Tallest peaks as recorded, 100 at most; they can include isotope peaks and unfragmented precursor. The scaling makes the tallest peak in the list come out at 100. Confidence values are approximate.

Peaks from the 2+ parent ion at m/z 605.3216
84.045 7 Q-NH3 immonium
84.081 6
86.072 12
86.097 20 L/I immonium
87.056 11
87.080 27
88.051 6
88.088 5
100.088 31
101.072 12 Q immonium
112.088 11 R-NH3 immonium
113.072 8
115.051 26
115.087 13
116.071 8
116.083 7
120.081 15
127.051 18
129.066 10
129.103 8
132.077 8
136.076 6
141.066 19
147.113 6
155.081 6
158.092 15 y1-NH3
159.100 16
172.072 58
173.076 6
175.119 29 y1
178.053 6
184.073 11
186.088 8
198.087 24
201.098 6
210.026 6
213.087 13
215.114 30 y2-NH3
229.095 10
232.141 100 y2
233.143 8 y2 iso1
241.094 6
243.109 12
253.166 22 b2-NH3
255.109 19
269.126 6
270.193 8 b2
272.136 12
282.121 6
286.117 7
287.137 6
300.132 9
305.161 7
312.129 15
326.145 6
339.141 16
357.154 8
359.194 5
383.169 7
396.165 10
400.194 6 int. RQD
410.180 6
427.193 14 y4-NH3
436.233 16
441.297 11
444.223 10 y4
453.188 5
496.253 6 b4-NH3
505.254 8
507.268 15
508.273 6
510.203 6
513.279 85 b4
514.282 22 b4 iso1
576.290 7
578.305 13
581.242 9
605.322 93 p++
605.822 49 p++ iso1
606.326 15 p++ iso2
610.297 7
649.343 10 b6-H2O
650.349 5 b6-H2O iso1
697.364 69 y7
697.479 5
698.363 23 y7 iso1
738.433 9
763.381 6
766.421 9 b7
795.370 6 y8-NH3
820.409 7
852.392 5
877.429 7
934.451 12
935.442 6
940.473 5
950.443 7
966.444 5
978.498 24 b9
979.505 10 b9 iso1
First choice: IRQDPGVPDGR
Probability correct: 98%
Elemental formula: C50H84N18O17
Monoisotopic mass: 1208.6262 Da
Error: +2.0 ppm
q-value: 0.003
Taxon: Mycolicibacterium smegmatis
Order not shown by the fragments: I1-R2, Q3-D4, P5-V7, P8-D9

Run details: Organism of origin: Mycolicibacterium smegmatis MC2 155. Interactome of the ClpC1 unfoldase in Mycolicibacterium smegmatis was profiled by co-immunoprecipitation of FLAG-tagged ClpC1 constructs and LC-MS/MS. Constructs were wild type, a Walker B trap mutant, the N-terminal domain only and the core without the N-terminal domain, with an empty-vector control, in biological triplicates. Digestion enzyme: trypsin. Acquired on Q Exactive.